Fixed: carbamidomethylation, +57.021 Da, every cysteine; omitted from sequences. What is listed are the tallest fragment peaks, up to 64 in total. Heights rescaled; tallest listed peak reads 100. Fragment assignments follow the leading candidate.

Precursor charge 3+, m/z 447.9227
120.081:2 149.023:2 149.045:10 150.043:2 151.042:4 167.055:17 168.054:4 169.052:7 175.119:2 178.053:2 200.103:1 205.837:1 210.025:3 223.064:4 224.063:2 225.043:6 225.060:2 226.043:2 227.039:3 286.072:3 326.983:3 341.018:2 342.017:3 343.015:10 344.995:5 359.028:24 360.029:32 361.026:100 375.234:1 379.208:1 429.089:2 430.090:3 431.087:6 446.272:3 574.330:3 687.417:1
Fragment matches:
175.119 y1+
375.234 y3+
446.272 y4+
574.330 y5+
687.417 y6+
200.103 b2+
Best hit: AQAEALALQASLR
Estimated confidence: very likely
Competing matches: none close
Theoretical neutral mass: 1340.7412 Da; Explained intensity: 4%; Cleavages seen: 6 of 12; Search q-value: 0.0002; Residues whose order the peaks leave open: A1-Q2, A3-A7, S11-L12

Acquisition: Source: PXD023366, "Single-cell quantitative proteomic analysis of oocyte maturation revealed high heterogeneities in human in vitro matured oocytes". Origin (species): Homo sapiens. Single-cell label-free proteomics compared human oocytes at the germinal vesicle (immature) stage with metaphase II oocytes matured in vitro or in vivo, to describe protein changes during maturation and heterogeneity of in vitro matured oocytes. Several oocytes were often taken from the same donor. Conditions of this sample: material: oocyte (single cell); time: metaphase II; treatment: in vitro maturation. Digest: trypsin. Run on Q Exactive HF, fragmented with HCD.